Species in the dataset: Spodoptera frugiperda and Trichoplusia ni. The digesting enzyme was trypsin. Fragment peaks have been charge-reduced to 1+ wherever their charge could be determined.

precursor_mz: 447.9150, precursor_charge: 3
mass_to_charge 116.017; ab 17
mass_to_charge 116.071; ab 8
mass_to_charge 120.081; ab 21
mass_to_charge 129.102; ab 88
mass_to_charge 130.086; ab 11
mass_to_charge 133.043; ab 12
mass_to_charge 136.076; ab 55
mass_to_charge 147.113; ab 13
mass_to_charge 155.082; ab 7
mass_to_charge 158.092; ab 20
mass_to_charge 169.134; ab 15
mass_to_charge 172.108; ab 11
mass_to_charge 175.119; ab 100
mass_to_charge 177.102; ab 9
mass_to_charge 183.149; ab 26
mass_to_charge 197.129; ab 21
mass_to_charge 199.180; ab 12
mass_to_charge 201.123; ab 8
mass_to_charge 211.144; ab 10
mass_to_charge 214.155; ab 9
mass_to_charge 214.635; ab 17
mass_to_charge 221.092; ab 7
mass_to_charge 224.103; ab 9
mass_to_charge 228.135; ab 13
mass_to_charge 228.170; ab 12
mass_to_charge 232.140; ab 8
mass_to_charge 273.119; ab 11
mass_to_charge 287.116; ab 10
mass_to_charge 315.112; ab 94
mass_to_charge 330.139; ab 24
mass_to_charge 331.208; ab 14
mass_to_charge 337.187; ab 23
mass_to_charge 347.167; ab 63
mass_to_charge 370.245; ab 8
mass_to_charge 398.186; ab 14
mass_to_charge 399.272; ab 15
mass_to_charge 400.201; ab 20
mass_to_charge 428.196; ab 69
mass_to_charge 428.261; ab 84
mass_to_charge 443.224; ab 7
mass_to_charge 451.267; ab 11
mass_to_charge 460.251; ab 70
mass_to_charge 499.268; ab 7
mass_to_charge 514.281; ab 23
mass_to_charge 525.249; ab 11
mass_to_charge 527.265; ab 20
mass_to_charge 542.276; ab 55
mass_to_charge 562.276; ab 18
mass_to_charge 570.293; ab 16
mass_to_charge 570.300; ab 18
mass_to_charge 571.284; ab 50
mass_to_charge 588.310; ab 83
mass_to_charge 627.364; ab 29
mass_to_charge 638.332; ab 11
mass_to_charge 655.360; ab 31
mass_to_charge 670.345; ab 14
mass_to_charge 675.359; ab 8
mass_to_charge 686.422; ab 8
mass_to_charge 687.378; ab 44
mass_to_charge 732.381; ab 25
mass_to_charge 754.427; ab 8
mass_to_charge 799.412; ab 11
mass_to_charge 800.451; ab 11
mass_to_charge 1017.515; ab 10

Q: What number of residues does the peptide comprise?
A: 12 residues long.

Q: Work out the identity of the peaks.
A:
- 175.119: y1
- 315.112: int PGC[Carbamidomethyl]
- 588.310: y5
- 460.251: y4
- 428.196: int PGC[Carbamidomethyl]I
- 347.167: y3
- 542.276: b5
- 571.284: y5-NH3
- 687.378: y6
- 655.360: b6
- 627.364: a6
- 330.139: y3-NH3
- 514.281: a5
- 197.129: int VP
- 527.265: int PGC[Carbamidomethyl]IV
- 158.092: y1-NH3
- 570.300: y5-H2O
- 169.134: int VP-CO
- 228.135: int VQ
- 228.170: b2
- 133.043: immonium C(cam)
- 525.249: b5-NH3
- 273.119: y2-NH3
- 638.332: b6-NH3
- 211.144: b2-NH3
- 1017.515: y9
- 754.427: b7
- 443.224: y4-NH3
- 155.082: int PG

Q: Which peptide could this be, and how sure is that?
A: KVPGC[Carbamidomethyl]IVQLGDR (99%)

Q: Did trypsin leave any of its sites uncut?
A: 1 left uncut: after K1.

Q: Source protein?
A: TraB domain-containing protein isoform X1 (LOC118262140, A0A9R0EE95, Spodoptera frugiperda), residues 232 to 243 (shared; other genes: 2).